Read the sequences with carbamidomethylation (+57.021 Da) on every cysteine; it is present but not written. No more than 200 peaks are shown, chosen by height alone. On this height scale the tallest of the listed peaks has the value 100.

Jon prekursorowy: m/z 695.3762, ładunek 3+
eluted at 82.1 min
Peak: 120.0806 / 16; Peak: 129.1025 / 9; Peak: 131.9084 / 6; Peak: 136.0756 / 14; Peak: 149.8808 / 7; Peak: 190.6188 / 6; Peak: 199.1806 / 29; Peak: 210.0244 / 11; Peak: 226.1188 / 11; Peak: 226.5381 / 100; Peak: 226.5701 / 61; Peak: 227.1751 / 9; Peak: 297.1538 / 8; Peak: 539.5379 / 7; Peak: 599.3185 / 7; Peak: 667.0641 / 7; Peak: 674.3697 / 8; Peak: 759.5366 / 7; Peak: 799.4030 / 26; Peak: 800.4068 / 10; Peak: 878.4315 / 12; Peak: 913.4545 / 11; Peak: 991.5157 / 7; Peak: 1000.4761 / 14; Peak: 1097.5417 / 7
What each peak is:
799.40 → y_7
913.45 → y_8
1000.48 → y_9
227.18 → b_2
199.18 → a_2
297.15 → internal PQA
136.08 → imm. Y
800.41 → y_7 13C
Candidates, best first: {"LIATYLPQALSNPNDLNAR": "60%"}
Measured neutral mass: 2083.107 Da

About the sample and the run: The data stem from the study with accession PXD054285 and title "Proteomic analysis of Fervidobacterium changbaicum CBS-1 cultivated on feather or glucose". The biological source of the sample is Fervidobacterium changbaicum. Conditions of this sample: strain: CBS-1; genome: CP026721. The peptides come from proteins digested with trypsin. Spectrometer: Orbitrap Exploris 480.